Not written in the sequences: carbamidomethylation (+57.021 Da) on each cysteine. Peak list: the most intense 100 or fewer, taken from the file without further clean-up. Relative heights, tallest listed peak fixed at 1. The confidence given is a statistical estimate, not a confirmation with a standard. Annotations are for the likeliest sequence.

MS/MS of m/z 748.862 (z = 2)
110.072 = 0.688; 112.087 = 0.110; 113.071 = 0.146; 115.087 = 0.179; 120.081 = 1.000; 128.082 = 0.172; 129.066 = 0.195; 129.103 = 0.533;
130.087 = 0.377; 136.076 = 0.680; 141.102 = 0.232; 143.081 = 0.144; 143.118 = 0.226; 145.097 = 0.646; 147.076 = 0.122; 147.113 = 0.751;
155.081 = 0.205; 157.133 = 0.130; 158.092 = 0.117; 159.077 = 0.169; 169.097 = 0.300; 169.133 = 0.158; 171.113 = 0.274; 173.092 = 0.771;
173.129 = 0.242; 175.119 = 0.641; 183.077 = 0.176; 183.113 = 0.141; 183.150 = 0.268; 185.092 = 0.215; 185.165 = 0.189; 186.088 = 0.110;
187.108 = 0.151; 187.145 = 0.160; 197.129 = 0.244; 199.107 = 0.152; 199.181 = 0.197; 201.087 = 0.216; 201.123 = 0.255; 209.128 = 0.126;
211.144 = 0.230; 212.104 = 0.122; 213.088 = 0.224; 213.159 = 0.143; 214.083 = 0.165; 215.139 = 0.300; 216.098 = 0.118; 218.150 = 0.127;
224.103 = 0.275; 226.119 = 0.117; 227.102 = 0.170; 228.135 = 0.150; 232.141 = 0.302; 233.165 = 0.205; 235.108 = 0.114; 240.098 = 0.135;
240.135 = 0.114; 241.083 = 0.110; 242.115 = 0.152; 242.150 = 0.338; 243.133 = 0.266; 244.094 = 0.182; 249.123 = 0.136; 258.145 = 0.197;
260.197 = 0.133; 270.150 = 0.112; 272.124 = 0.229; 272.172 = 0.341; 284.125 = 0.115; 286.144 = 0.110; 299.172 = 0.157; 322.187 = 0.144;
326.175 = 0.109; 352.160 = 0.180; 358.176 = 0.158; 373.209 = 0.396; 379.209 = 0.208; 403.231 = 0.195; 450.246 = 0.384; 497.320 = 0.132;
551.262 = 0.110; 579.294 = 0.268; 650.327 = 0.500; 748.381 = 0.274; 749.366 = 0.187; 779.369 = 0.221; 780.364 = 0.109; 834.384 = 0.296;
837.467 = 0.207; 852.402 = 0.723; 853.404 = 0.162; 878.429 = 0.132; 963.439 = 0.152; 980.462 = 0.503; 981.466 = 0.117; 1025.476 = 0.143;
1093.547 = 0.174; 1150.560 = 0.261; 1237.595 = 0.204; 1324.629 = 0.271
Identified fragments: 175.119 is y1 | 232.141 is y2 | 379.209 is y3 | 450.246 is y4 | 579.294 is y5 | 650.327 is y6 | 852.402 is y7 | 980.462 is y8 | 1093.547 is y9 | 1150.560 is y10 | 1237.595 is y11 | 1324.629 is y12 | 173.092 is b2 | 158.092 is y1-NH3 | 834.384 is y7-H2O | 963.439 is y8-NH3 | 155.081 is b2-H2O | 242.115 is b3-H2O | 145.097 is a2 | 240.135 is int(SGL-H2O) | 258.145 is int(SGL) | 272.124 is int(AEA) | 299.172 is int(GLQ) | 112.087 is imm. R-NH3 | 120.081 is imm. F | 853.404 is y7 isotope | 981.466 is y8 isotope
What it could be:
1. TASSGLQW(ox)AEAFGR, 90%
Modifications: oxidation on W8 | Molecular formula: C65H97N19O22 | Explained intensity: 36% | Bond coverage: 12 of 13 | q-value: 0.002 | From protein: Putative phospholipase B-like 1 (Y37D8A.2, Q9XWV2) | Protein's organism: Caenorhabditis elegans | Precursor neutral mass: 1495.709 Da

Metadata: The study's record names Caenorhabditis elegans and Homo sapiens. Proteolysis was carried out with trypsin. Spectra were acquired by HCD fragmentation; the instrument was Q Exactive HF.